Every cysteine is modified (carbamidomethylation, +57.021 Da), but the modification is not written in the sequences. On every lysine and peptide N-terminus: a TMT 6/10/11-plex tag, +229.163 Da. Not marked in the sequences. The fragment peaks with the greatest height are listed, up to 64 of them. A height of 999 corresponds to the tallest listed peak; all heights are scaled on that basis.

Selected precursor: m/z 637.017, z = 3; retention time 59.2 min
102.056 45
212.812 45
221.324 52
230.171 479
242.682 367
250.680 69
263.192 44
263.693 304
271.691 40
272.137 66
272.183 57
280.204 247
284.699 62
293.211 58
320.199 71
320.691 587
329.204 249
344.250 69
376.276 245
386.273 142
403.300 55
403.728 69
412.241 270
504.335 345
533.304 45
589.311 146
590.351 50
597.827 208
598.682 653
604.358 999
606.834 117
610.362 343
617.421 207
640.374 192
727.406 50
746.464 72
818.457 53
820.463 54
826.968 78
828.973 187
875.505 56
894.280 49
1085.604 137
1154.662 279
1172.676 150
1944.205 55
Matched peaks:
imm(E)	102.056
cleaved tag	230.171
b2 2+	271.691
int. RD	272.137
b3-H2O 2+	320.199
b3-NH3 2+	320.691
b3 2+	329.204
y1	376.276
b1	386.273
b5-H3PO4 2+	412.241
y2	504.335
b7-H3PO4 2+	533.304
b8-H3PO4 2+	597.827
parent-H3PO4 3+	604.358
y3	617.421
b3-NH3	640.374
y4	746.464
y5	875.505
y8-H3PO4	1154.662
First choice: RRDPS[+79.9663]LEEIQK, probability 99%
Calculated monoisotopic mass: 1908.0236 Da | Share of listed intensity explained: 56% | Bonds covered: 8 of 10 | Protein: Stathmin-4 (Stmn4, P63042) | Organism: Mus musculus | Precursor neutral mass: 1908.029 Da

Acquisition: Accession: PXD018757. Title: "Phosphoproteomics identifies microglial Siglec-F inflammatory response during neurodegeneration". Organism: Mus musculus. Protein cleavage by trypsin. Fragmentation type: HCD.